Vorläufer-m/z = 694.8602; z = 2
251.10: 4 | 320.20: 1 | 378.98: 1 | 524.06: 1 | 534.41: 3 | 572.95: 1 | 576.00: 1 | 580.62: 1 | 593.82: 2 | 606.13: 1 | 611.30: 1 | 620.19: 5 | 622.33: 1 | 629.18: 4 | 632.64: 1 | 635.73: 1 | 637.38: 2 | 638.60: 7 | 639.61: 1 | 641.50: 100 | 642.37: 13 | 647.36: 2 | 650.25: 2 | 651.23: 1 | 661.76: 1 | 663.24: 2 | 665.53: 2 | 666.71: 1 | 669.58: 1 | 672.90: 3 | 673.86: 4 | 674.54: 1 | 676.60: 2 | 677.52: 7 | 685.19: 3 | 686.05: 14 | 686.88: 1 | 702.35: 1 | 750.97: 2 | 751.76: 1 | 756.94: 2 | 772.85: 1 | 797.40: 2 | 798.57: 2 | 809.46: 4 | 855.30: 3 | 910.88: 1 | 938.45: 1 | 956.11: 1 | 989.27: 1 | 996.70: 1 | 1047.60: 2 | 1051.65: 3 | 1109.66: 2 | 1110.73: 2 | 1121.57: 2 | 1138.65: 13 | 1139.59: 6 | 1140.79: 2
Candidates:
#1 IHSLEGDVYSIR (0.99)
Modified residues: none; Chemical formula: C61H97N17O20; Precursor error: -2.7 ppm; Share of listed intensity explained: 20%; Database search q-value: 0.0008; Source protein: Protein YxiB (yxiB, P42294); Residues: 93-104; Organism: Bacillus subtilis; Residues the ladder does not order: L4-E5, G6-R12
Peak labels: 686.05 (precursor-H2O++), 1138.65 (y(10)+), 638.60 (y(11)++), 1139.59 (y(10)+ M+1), 809.46 (y(7)+), 251.10 (b(2)+), 1051.65 (y(9)+), 1121.57 (y(10)-NH3+)

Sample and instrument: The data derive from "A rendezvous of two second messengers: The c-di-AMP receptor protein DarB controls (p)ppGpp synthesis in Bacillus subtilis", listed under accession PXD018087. Source organism: Bacillus subtilis subsp. subtilis str. 168. Sample conditions: strain: 168; material: affinity pull-down eluate; extract: SDS-PAGE gel band, in-gel trypsin digest. The proteins underwent trypsin digestion. Fragmentation | CID. The fragment scans are low resolution (about ±0.5 m/z).